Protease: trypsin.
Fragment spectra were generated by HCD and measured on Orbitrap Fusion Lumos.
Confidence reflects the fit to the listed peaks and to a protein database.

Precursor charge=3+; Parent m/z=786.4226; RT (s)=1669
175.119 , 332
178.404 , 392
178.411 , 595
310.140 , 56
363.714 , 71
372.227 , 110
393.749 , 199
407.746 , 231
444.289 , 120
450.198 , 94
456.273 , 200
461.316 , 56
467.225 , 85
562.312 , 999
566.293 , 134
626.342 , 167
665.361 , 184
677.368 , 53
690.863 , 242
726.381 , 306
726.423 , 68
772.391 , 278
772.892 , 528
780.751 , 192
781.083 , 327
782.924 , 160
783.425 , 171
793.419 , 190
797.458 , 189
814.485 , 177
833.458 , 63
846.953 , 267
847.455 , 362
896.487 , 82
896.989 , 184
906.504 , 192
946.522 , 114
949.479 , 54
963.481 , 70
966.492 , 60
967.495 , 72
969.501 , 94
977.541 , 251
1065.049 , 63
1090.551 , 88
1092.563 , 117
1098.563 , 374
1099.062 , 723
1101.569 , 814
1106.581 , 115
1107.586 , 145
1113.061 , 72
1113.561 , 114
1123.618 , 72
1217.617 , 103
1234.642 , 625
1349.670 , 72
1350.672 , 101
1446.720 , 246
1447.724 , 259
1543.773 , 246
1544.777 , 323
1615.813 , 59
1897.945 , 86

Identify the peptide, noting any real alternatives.
(+304.21)-RPGQAPPDQEALQVVYER
Estimated confidence: 0.99
Alternative assignments: nothing close

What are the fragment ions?
y(1): 175.119
y(3): 467.225
y(4): 566.293
y(5): 665.361
y(6): 793.419
y(7): 906.504
y(8): 977.541
y(9): 1106.581
y(10): 1234.642
y(11): 1349.670
y(12): 1446.720
y(13): 1543.773
y(13)^2: 772.391
b(1): 461.316
b(4)^2: 372.227
b(5): 814.485
b(5)^2: 407.746
b(6)^2: 456.273
b(8): 1123.618
b(8)^2: 562.312
b(9)^2: 626.342
b(10)^2: 690.863
b(11)^2: 726.381
b(12)^2: 782.924
b(13)^2: 846.953
b(14)^2: 896.487
y(3)-NH3: 450.198
y(10)-NH3: 1217.617
b(4)-NH3: 726.423
b(4)-NH3^2: 363.714
b(5)-NH3: 797.458
precursor-NH3^3: 780.751
internal PPD: 310.140
precursor-NH3^3+i: 781.083
b(12)^2+i: 783.425
b(13)^2+i: 847.455
y(9)+i: 1107.586
y(11)+i: 1350.672
y(12)+i: 1447.724
y(13)+i: 1544.777

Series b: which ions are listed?
b1, b4, b5, b6, b8, b9, b10, b11, b12, b13 and b14.

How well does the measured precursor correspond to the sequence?
The computed m/z is 786.4226; the error is therefore 0.0 ppm.

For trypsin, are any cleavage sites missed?
No missed sites.

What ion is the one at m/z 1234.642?
m/z 1234.642 is labelled y(10), which refers to the last 10 residues (QEALQVVYER), charge 1+.